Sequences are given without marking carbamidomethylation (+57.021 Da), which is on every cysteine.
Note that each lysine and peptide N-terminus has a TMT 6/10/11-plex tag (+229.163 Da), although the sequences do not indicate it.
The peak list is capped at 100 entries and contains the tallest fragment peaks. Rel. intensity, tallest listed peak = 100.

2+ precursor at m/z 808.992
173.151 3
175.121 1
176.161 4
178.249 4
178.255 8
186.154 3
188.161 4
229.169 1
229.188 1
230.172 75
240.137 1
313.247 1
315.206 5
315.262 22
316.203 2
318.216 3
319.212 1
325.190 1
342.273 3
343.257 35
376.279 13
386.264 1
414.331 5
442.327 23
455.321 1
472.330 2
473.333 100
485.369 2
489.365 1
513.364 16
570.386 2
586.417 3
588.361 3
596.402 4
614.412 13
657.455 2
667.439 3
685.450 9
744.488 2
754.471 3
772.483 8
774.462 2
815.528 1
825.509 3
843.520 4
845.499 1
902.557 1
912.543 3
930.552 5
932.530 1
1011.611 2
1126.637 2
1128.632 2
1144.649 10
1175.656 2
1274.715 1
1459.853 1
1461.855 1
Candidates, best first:
- IVATASASVDPK 0.99
Elemental formula: C66[13C]8H127N15[15N]2O22; Monoisotopic mass: 1615.9551 Da; Intensity explained: 87%; Precursor neutral mass: 1615.969 Da; Order taken from the database: none
Matched peaks: [(376.279, "y1"), (473.333, "y2"), (588.361, "y3"), (774.462, "y5"), (845.499, "y6"), (932.530, "y7"), (1175.656, "y10"), (1274.715, "y11"), (343.257, "b1"), (442.327, "b2"), (513.364, "b3"), (614.412, "b4"), (685.450, "b5"), (772.483, "b6"), (843.520, "b7"), (930.552, "b8"), (1144.649, "b10"), (455.321, "y2-H2O"), (596.402, "b4-H2O"), (667.439, "b5-H2O"), (754.471, "b6-H2O"), (825.509, "b7-H2O"), (912.543, "b8-H2O"), (1011.611, "b9-H2O"), (1126.637, "b10-H2O"), (315.262, "a1"), (414.331, "a2"), (485.369, "a3"), (586.417, "a4"), (657.455, "a5"), (744.488, "a6"), (815.528, "a7"), (902.557, "a8"), (230.172, "whole tag")]

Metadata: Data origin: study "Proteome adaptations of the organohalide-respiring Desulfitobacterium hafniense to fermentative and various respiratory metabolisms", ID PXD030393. Sampled organism(s): Desulfitobacterium hafniense DCB-2. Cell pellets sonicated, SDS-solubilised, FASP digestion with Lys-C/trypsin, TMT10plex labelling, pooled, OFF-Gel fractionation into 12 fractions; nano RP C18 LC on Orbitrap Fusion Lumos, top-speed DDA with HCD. Conditions of this sample: strain: DCB-2; material: cells; extract: OFF-Gel peptide fraction; fraction: 07. Digest: trypsin. Instrument used: Orbitrap Fusion Lumos. Fragmentation used: HCD.